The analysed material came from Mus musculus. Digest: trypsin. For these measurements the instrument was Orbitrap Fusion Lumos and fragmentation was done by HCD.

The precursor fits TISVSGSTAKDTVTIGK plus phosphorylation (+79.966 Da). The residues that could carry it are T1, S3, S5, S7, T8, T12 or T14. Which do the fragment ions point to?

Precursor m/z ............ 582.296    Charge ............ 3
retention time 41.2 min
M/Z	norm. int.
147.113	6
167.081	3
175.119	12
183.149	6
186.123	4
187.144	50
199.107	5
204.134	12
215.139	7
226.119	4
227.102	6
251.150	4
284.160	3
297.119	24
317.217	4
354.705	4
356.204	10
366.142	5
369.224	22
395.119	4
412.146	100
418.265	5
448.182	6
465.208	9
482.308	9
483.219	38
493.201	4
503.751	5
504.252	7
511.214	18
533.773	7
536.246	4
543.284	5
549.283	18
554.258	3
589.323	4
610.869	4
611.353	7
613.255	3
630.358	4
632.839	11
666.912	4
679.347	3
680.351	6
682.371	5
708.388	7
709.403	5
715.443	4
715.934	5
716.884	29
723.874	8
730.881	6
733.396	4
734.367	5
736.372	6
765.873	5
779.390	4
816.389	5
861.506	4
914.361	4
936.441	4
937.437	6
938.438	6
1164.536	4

The modification lies on S3, hence TIS[Phospho]VSGSTAKDTVTIGK. Checked against b2 at 215.139 and y15(2+) at 765.873: S3 fits, no fit for T1. The evidence from y13(2+) at 632.839 and y14(2+) at 682.371 fits S3 and not S5. Supporting ion data: y12(2+) at 589.323, y13(2+) at 632.839 and y14(2+) at 682.371. Fit: S3, not S7.

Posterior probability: 99%
Peak labels: y1 147.11, y2-H2O 186.12, a2 187.14, y2 204.13, b2 215.14, b3-H3PO4 284.16, y3 317.22, y4 418.27, y12(2+) 589.32, y13(2+) 632.84, y14(2+) 682.37, y15-H3PO4(2+) 716.88, y15(2+) 765.87, y8 861.51